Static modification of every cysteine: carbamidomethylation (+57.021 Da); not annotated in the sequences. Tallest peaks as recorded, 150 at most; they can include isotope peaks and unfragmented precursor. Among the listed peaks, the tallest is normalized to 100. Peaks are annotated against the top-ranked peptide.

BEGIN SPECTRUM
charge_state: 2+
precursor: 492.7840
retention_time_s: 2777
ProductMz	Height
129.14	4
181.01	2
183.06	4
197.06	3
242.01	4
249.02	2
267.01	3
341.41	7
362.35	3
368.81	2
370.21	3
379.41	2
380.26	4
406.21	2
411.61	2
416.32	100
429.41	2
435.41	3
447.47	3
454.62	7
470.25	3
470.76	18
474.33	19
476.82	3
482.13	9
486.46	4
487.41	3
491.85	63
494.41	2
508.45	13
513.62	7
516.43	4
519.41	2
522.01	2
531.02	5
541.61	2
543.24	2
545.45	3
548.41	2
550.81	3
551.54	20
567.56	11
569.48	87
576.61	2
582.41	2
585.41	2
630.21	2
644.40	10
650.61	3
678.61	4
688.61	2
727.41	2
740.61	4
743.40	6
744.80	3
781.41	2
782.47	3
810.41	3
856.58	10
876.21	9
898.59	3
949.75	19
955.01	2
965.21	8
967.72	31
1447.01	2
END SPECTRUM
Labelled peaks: 416.32 [y4]; 644.40 [y6]; 743.40 [y7]; 856.58 [y8]; 341.41 [b3]; 569.48 [b5]; 810.41 [b8]; 551.54 [b5-H2O]; 782.47 [a8]
Possible identities:
#1 KLVLDPGSR (confidence 99%)
PTMs: none | Calculated monoisotopic mass: 983.5764 Da | Matched intensity: 42% | Bonds covered: 5 of 8 | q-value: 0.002

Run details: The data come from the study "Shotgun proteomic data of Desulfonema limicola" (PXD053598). Sample origin: Desulfonema limicola str. Jadebusen. Conditions of this sample: strain: Jadebusen; material: cells; extract: whole-cell urea/thiourea lysate, tryptic in-solution digest (shotgun). The protease used was trypsin. Recorded on Bruker Daltonics amaZon series. Low-resolution MS/MS; allow 0.5 m/z on fragment masses.